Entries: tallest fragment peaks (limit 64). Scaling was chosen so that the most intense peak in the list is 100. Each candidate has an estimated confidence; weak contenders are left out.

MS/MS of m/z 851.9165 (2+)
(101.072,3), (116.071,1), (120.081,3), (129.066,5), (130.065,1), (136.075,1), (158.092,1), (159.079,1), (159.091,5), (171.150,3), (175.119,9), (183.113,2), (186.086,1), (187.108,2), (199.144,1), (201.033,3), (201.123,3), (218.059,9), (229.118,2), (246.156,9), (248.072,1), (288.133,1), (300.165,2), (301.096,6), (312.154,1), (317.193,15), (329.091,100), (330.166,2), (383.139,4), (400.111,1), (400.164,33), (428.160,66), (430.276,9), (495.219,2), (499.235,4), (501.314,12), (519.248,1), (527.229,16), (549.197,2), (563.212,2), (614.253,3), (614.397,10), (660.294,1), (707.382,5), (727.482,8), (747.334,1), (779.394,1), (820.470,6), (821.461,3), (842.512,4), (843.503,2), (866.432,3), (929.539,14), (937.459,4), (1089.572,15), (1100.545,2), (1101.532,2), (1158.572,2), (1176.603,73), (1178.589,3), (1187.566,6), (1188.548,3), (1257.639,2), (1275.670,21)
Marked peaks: {"y1-NH3": 158.09, "int VV-CO": 171.15, "y1": 175.12, "int VS": 187.11, "int VV": 199.14, "int DI-CO": 201.12, "b2": 218.06, "int DI": 229.12, "y2": 246.16, "int SC[Carbamidomethyl]": 248.07, "y3-NH3": 300.17, "a3": 301.10, "y3": 317.19, "b3": 329.09, "a4": 400.16, "b4": 428.16, "y4": 430.28, "a5": 499.24, "y5": 501.31, "b5": 527.23, "y6": 614.40, "y7": 727.48, "y8": 842.51, "y9": 929.54, "y10": 1089.57, "y11": 1176.60, "y12": 1275.67}
Peptide call: C[Carbamidomethyl]GQ[Ammonia-loss]VVSC[Carbamidomethyl]SDILALAAR (leaning)
Measured neutral mass: 1701.818 Da

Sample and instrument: Species in the dataset: Physcomitrium patens and Arabidopsis thaliana. Proteins were cut into peptides with trypsin. Instrument: Q Exactive.